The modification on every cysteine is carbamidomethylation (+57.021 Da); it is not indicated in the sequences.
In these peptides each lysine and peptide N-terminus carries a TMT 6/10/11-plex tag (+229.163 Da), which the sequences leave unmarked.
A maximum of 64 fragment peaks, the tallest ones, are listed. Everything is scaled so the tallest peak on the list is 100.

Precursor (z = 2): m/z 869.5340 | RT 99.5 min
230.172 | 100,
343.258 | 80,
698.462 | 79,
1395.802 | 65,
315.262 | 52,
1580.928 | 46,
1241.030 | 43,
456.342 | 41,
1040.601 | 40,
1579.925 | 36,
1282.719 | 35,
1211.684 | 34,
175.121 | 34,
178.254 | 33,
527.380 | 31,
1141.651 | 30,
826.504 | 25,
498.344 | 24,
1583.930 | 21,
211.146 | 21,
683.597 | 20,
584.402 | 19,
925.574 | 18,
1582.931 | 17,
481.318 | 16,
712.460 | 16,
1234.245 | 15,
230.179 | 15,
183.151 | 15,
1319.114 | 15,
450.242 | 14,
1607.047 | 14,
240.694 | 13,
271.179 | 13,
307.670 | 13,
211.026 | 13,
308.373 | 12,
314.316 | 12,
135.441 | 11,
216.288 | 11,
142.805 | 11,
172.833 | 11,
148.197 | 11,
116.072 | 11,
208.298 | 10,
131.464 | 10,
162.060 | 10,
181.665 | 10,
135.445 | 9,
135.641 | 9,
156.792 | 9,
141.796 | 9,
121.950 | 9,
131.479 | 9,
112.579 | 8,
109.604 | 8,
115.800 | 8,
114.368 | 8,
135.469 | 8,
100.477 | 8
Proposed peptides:
1) ILAGQNVDTVPIIR (confidence 0.99)
Chemical formula: C75[13C]4H137N20[15N]O22; Monoisotopic mass: 1737.0352 Da; Precursor error: +10.5 ppm; Explained intensity: 58%; Backbone bonds with an ion: 11 of 13; Order taken from the database: P11-I13
Labelled peaks:
m/z 175.121: y1
m/z 183.151: internal PI-CO
m/z 211.146: internal PI
m/z 230.172: tag ion
m/z 271.179: y2-NH3
m/z 315.262: a1
m/z 343.258: b1
m/z 456.342: b2
m/z 481.318: y4-NH3
m/z 498.344: y4
m/z 527.380: b3
m/z 584.402: b4
m/z 698.462: y6
m/z 712.460: b5
m/z 826.504: b6
m/z 925.574: b7
m/z 1040.601: b8
m/z 1141.651: b9
m/z 1211.684: y11
m/z 1282.719: y12
m/z 1395.802: y13

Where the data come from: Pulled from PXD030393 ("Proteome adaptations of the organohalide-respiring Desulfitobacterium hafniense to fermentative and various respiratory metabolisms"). Material from Desulfitobacterium hafniense DCB-2 was analysed. The sample: strain: DCB-2; material: cells; extract: OFF-Gel peptide fraction; fraction: 05. Proteins were proteolysed with trypsin. The instrument in this experiment was Orbitrap Fusion Lumos; ions were fragmented by HCD.